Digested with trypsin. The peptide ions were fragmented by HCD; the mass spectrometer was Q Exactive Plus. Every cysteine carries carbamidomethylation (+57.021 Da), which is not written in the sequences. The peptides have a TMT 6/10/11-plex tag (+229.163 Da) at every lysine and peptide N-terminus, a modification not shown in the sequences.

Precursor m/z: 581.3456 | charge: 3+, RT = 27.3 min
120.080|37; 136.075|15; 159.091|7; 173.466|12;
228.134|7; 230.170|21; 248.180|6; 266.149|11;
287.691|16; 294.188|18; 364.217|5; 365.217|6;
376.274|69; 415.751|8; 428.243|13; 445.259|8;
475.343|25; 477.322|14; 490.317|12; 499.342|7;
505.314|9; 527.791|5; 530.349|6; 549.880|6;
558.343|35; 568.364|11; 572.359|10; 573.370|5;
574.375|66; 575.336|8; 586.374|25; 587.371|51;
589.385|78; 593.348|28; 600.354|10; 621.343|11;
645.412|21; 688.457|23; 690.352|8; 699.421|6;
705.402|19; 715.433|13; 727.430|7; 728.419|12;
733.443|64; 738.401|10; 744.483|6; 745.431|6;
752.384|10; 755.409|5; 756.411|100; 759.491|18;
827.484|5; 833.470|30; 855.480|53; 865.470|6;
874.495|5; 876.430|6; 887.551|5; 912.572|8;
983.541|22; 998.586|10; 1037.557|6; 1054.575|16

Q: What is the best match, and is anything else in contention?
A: LYSYVQAVNVK (confident)

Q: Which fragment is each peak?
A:
376.274  y1
475.343  y2
589.385  y3
688.457  y4
759.491  y5
887.551  y6
593.348  b3
756.411  b4
855.480  b5
983.541  b6
1054.575  b7
572.359  y3-NH3
738.401  b4-H2O
1037.557  b7-NH3
728.419  a4
827.484  a5
228.134  internal VQ
136.075  imm. Y
230.170  tag ion
Apparently also in the isolation window: GVLSFPPAVAPTK, charge 3, m/z 581.36; its peaks: y2 477.322, b3 499.342, y3 574.375, b4 586.374, y4 645.412, b5 733.443, y5 744.483, y7 912.572, b8 998.586